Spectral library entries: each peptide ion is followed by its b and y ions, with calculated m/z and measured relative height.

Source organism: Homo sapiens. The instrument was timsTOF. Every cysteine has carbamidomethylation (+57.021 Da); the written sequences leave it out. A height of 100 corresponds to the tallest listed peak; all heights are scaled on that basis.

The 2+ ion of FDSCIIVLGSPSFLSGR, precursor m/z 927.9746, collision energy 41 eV
232.140 35 y2
319.172 25 y3
510.165 69 b4
579.325 58 y5
623.249 100 b5
736.333 26 b6
763.410 46 y7
835.402 25 b7
850.442 33 y8
907.463 85 y9
948.486 37 b8
1005.507 13 b9
1020.547 57 y10
1092.539 34 b10
1119.616 34 y11
1232.700 30 y12
1345.784 31 y13

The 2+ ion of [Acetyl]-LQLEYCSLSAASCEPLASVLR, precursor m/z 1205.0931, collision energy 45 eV
284.160 41 b2
288.203 64 y2
387.271 43 y3
397.245 35 b3
474.303 47 y4
526.287 59 b4
545.341 26 y5
658.425 52 y6
689.350 70 b5
755.477 100 y7
849.381 33 b6
884.520 28 y8
936.413 19 b7
1044.551 50 y9
1049.497 35 b8
1131.583 45 y10
1136.529 61 b9
1202.620 32 y11
1207.566 65 b10
1273.657 24 y12
1278.604 16 b11
1360.689 25 y13
1365.635 16 b12
1560.805 18 y15
1654.709 19 b14

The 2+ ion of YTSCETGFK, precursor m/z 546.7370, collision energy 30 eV
265.118 19 b2
294.181 9 y2
351.203 31 y3
452.250 10 y4
512.181 8 b4
581.293 17 y5
741.324 28 y6
799.293 8 b7
828.356 100 y7
929.403 27 y8

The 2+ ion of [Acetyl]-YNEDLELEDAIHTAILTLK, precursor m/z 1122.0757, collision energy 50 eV
320.124 85 b2
474.329 66 y4
564.194 91 b4
587.413 96 y5
658.450 42 y6
677.278 65 b5
759.497 65 y7
806.320 45 b6
896.556 32 y8
919.404 100 b7
1009.640 59 y9
1048.447 88 b8
1080.678 50 y10
1234.511 79 b10
1324.747 60 y12
1484.654 23 b12

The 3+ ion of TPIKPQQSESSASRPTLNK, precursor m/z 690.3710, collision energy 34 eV
261.156 62 y2
312.192 32 b3
440.287 64 b4
440.748 77 b8 2+
572.340 50 y5
627.820 60 b12 2+
638.828 71 y12 2+
665.398 43 b6
766.887 75 y14 2+
815.413 44 y15 2+
815.473 22 y7
879.461 51 y16 2+
880.489 100 b8
886.510 22 y8
904.979 50 b17 2+
962.000 56 b18 2+
973.543 18 y9
984.529 34 y18 2+
1009.531 29 b9
1060.575 63 y10
1189.617 53 y11

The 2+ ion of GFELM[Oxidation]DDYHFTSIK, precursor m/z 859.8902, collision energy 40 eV
334.140 100 b3
347.229 23 y3
447.224 39 b4
448.277 79 y4
594.259 57 b5
595.345 31 y5
732.404 79 y6
824.313 56 b7
895.467 24 y7
987.376 31 b8
1124.435 39 b9
1125.521 50 y9
1271.504 54 b10
1272.557 64 y10
1372.551 46 b11
1385.641 28 y11
1572.667 43 b13

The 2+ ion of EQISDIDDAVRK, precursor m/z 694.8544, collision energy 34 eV
258.108 30 b2
303.214 15 y2
371.193 27 b3
402.282 19 y3
458.225 17 b4
473.319 11 y4
573.251 41 b5
588.346 47 y5
686.336 21 b6
703.373 36 y6
801.362 15 b7
816.457 43 y7
916.389 32 b8
931.484 49 y8
1018.516 100 y9
1086.495 13 b10
1131.600 32 y10
1242.596 17 b11

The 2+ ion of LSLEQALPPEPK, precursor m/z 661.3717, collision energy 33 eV
244.166 27 y2
373.208 17 y3
443.250 22 b4
470.261 26 y4
567.314 100 y5
571.309 17 b5
642.346 30 b6
680.398 17 y6
751.435 11 y7
755.430 18 b7
879.493 18 y8
949.535 9 b9
1008.536 12 y9
1078.578 9 b10
1121.620 16 y10
1208.652 14 y11

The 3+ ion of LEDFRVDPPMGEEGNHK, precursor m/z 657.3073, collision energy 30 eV
438.217 92 b7 2+
455.236 36 y4
499.722 100 y9 2+
548.248 59 y10 2+
713.321 27 y6
770.343 32 y7
864.394 35 y15 2+
875.426 44 b7
901.383 21 y8
928.915 42 y16 2+
972.479 39 b8
998.436 22 y9
1095.489 27 y10